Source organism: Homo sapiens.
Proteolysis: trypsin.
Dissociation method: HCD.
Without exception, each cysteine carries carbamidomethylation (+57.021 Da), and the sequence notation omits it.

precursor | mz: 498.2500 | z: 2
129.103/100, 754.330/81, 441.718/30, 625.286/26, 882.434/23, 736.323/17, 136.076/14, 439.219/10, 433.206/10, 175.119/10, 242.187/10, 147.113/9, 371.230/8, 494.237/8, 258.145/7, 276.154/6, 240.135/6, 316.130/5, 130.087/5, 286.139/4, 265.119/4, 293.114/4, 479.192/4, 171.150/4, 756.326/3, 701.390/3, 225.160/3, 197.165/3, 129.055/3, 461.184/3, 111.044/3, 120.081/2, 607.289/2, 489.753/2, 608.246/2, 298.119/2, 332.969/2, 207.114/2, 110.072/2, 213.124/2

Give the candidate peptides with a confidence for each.
LKEMGFDR [high]

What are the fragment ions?
120.08,immonium F
175.12,y1
225.16,b2-NH3
240.14,internal KE-H2O
242.19,b2
258.15,internal KE
371.23,b3
494.24,y4
608.25,y5-NH3

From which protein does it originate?
Dynein light chain Tctex-type protein 2B (DYNLT2B, Q8WW35), residues 81 to 88.

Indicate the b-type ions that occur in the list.
b2 and b3.

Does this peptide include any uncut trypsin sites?
Yes, 1; the enzyme did not cut after K2.